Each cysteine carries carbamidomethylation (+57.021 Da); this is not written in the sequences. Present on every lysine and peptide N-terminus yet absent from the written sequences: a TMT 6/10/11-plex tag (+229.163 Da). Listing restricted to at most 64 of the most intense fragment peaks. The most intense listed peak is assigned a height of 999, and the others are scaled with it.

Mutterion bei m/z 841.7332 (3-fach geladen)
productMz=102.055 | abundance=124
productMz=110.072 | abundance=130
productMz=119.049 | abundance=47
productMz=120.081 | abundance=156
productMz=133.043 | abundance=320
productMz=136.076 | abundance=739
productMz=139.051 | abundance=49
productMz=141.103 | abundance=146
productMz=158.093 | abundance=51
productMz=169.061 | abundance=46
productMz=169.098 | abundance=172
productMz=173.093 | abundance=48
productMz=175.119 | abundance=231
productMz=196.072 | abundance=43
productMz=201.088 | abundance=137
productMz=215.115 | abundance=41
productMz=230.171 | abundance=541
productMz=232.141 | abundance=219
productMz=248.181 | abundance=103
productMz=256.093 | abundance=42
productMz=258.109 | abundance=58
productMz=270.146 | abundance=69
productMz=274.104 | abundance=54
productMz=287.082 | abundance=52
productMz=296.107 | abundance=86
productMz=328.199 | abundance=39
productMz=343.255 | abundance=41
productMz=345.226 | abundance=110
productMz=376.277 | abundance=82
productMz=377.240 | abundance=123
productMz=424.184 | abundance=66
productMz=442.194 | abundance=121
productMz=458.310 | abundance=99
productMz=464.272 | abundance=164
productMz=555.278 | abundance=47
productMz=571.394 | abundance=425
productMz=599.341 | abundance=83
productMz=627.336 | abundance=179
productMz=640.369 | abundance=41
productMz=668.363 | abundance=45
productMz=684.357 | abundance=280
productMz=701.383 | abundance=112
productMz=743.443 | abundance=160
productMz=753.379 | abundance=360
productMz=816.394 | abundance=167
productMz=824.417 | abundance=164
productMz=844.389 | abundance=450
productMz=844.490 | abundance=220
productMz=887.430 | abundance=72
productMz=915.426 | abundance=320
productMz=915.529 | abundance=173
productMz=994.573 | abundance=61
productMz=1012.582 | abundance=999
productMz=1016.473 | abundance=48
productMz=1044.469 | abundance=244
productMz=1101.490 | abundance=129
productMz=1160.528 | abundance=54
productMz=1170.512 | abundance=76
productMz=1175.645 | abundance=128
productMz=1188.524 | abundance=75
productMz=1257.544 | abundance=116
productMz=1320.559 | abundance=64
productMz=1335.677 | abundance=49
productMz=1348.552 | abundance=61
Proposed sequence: FSYGCAEGSCYPATGDLLIGR (0.99)
Elemental formula: C107[13C]4H168N27[15N]O35S2; Bonds covered: 19 of 20; Protein match: Laminin subunit beta-1 (LAMB1, P07942); Observed mass: 2522.178 Da; Order not fixed by the main ion series: G15-D16
Labelled peaks:
productMz=102.055 | abundance=124 | ann=immonium E
productMz=110.072 | abundance=130 | ann=?
productMz=119.049 | abundance=47 | ann=?
productMz=120.081 | abundance=156 | ann=immonium F
productMz=133.043 | abundance=320 | ann=immonium C(cam)
productMz=136.076 | abundance=739 | ann=immonium Y
productMz=139.051 | abundance=49 | ann=?
productMz=141.103 | abundance=146 | ann=int. PA-CO
productMz=158.093 | abundance=51 | ann=y1-NH3
productMz=169.061 | abundance=46 | ann=?
productMz=169.098 | abundance=172 | ann=int. PA
productMz=173.093 | abundance=48 | ann=int. AT
productMz=175.119 | abundance=231 | ann=y1
productMz=196.072 | abundance=43 | ann=?
productMz=201.088 | abundance=137 | ann=int. AE
productMz=215.115 | abundance=41 | ann=y2-NH3
productMz=230.171 | abundance=541 | ann=tag ion
productMz=232.141 | abundance=219 | ann=y2
productMz=248.181 | abundance=103 | ann=?
productMz=256.093 | abundance=42 | ann=int. EGS-H2O
productMz=258.109 | abundance=58 | ann=int. AEG
productMz=270.146 | abundance=69 | ann=int. PAT
productMz=274.104 | abundance=54 | ann=int. EGS
productMz=287.082 | abundance=52 | ann=?
productMz=296.107 | abundance=86 | ann=?
productMz=328.199 | abundance=39 | ann=y3-NH3
productMz=343.255 | abundance=41 | ann=?
productMz=345.226 | abundance=110 | ann=y3
productMz=376.277 | abundance=82 | ann=?
productMz=377.240 | abundance=123 | ann=b1
productMz=424.184 | abundance=66 | ann=?
productMz=442.194 | abundance=121 | ann=int. PATGD
productMz=458.310 | abundance=99 | ann=y4
productMz=464.272 | abundance=164 | ann=b2
productMz=555.278 | abundance=47 | ann=int. PATGDL
productMz=571.394 | abundance=425 | ann=y5
productMz=599.341 | abundance=83 | ann=a3
productMz=627.336 | abundance=179 | ann=b3
productMz=640.369 | abundance=41 | ann=?
productMz=668.363 | abundance=45 | ann=?
productMz=684.357 | abundance=280 | ann=b4
productMz=701.383 | abundance=112 | ann=?
productMz=743.443 | abundance=160 | ann=y7
productMz=753.379 | abundance=360 | ann=?
productMz=816.394 | abundance=167 | ann=a5
productMz=824.417 | abundance=164 | ann=?
productMz=844.389 | abundance=450 | ann=b5
productMz=844.490 | abundance=220 | ann=y8
productMz=887.430 | abundance=72 | ann=a6
productMz=915.426 | abundance=320 | ann=b6
productMz=915.529 | abundance=173 | ann=y9
productMz=994.573 | abundance=61 | ann=y10-H2O
productMz=1012.582 | abundance=999 | ann=y10
productMz=1016.473 | abundance=48 | ann=a7
productMz=1044.469 | abundance=244 | ann=b7
productMz=1101.490 | abundance=129 | ann=b8
productMz=1160.528 | abundance=54 | ann=a9
productMz=1170.512 | abundance=76 | ann=b9-H2O
productMz=1175.645 | abundance=128 | ann=y11
productMz=1188.524 | abundance=75 | ann=b9
productMz=1257.544 | abundance=116 | ann=?
productMz=1320.559 | abundance=64 | ann=a10
productMz=1335.677 | abundance=49 | ann=y12
productMz=1348.552 | abundance=61 | ann=b10

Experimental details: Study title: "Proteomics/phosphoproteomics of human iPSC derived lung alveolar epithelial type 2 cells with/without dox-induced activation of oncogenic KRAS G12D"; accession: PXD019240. The analysed material came from Homo sapiens. Human iPSC-derived alveolar epithelial type 2 cells (iAEC2s) engineered with a doxycycline-inducible oncogenic KRAS G12D cassette were used to model the earliest events of lung adenocarcinoma initiation. Dox-exposed and vehicle-exposed cells were compared by TMT-labelled deep proteomics and phosphoproteomics; all eight samples were pooled in one TMT set, so every run holds both conditions. Recorded for this sample: strain: iPSC line with NKX2-1 GFP and SFTPC tdTomato reporters; material: iPSC-derived alveolar epithelial type 2 cells; genotype: doxycycline-inducible KRAS G12D in AAVS1; extract: whole proteome; tmt mix: doxycycline vs vehicle. Digestion protease: trypsin. Instrument | Q Exactive HF-X. The software merged each recognised isotope cluster into one peak at charge 1.